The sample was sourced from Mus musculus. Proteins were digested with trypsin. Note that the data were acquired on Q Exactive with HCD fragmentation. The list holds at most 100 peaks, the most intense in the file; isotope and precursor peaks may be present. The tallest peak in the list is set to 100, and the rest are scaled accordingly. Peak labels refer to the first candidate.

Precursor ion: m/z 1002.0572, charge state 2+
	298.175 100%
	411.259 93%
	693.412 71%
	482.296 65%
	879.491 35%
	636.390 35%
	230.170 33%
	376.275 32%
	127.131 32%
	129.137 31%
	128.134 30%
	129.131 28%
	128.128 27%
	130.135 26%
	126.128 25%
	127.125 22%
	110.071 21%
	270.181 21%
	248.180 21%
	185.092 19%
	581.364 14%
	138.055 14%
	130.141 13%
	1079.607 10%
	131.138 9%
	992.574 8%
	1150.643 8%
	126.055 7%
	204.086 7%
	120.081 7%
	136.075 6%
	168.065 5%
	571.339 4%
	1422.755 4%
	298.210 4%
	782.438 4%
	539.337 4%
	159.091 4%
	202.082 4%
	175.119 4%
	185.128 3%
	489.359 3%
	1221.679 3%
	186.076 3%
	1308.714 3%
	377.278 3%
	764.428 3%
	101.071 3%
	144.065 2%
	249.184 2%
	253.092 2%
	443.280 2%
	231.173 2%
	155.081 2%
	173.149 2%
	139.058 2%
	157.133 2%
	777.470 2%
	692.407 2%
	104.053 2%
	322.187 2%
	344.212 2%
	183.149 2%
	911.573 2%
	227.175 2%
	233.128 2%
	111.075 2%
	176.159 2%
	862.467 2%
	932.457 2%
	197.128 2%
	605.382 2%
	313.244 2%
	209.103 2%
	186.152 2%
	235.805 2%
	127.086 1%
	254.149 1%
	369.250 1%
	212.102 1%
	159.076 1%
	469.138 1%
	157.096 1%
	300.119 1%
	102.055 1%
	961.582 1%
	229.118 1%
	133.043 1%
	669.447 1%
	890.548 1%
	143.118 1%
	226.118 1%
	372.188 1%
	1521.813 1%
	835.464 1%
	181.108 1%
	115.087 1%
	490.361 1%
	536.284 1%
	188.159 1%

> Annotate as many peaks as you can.
y1 = 376.275, y2 = 539.337, y3 = 636.390, y4 = 693.412, y5 = 879.491, y6 = 992.574, y7 = 1079.607, y8 = 1150.643, y9 = 1221.679, y10 = 1308.714, y11 = 1422.755, y12 = 1521.813, b2 = 185.092, b3 = 298.175, b4 = 411.259, b5 = 482.296, b6 = 581.364, b8 = 782.438, y5-NH3 = 862.467, b8-H2O = 764.428, b9-H2O = 835.464, a2 = 157.096, a3 = 270.181, internal GP-CO = 127.086, internal GP = 155.081, internal AL-CO = 157.133, internal SA = 159.076, internal AL = 185.128, internal NS = 202.082, internal LL = 227.175, internal ALL = 298.210, internal ALLA = 369.250, internal AVNS = 372.188, imm Y = 136.075, imm W = 159.091, cleaved tag = 230.170, tag reporter = 126.128, tag reporter = 127.125, tag reporter = 127.131, tag reporter = 128.128, tag reporter = 128.134, tag reporter = 129.131, tag reporter = 129.137, tag reporter = 130.135, tag reporter = 130.141, tag reporter = 131.138, cleaved tag iso1 = 231.173, y1 iso1 = 377.278

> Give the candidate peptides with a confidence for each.
[+42.0106]-AALLAVNSAASLWGPYK[+229.1629], probability 0.99

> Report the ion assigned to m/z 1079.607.
m/z 1079.607, ion y7, the last 7 residues (SLWGPYK), charge 1+.

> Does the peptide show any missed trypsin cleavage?
No missed sites.

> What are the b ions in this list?
b2, b3, b4, b5, b6 and b8.